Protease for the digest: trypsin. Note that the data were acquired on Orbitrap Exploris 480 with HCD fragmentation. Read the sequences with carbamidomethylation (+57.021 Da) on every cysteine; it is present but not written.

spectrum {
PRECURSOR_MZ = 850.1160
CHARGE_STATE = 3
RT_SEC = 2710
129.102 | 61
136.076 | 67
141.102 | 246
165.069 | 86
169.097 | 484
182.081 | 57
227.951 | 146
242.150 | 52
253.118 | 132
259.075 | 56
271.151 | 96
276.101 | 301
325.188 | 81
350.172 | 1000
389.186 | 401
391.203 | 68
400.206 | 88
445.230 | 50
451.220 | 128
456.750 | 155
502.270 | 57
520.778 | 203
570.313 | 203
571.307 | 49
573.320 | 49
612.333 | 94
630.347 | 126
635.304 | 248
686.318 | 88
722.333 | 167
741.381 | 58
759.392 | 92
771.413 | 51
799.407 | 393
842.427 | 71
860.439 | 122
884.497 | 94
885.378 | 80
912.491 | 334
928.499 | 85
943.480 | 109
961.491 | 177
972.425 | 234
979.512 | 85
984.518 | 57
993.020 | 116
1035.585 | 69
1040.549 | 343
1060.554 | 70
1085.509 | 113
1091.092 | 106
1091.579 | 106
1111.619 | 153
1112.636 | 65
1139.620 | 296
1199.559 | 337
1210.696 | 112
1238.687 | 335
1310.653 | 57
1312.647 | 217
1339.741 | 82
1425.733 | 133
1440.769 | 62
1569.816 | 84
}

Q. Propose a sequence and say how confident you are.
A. {"NRPSSGSLIQVVTTEGKTELTPAY": 0.99}

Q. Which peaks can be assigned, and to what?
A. 182.081 y1, 253.118 y2, 350.172 y3, 451.220 y4, 979.512 y9, 1310.653 y12, 271.151 b2, 686.318 b7, 799.407 b8, 400.206 b8++, 912.491 b9, 456.750 b9++, 1040.549 b10, 520.778 b10++, 1139.620 b11, 570.313 b11++, 1238.687 b12, 1339.741 b13, 1569.816 b15, 928.499 b18++, 993.020 b19++, 391.203 b8-H2O++, 1091.579 b21-NH3++, 771.413 a8, 884.497 a9, 1111.619 a11, 1210.696 a12, 141.102 int PA-CO, 169.097 int PA, 242.150 int IQ, 445.230 int TELT, 136.076 Imm-Y

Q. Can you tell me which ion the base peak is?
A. For m/z 350.172, the assignment is y3: the last 3 residues (PAY), charge 1+.

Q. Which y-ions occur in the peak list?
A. y1, y2, y3, y4, y9 and y12.

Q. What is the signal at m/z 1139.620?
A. m/z 1139.620 is due to b11, that is, the first 11 residues (NRPSSGSLIQV), charge 1+.

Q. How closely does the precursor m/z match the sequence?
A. Error in ppm: +3.2 (calculated m/z 850.1133).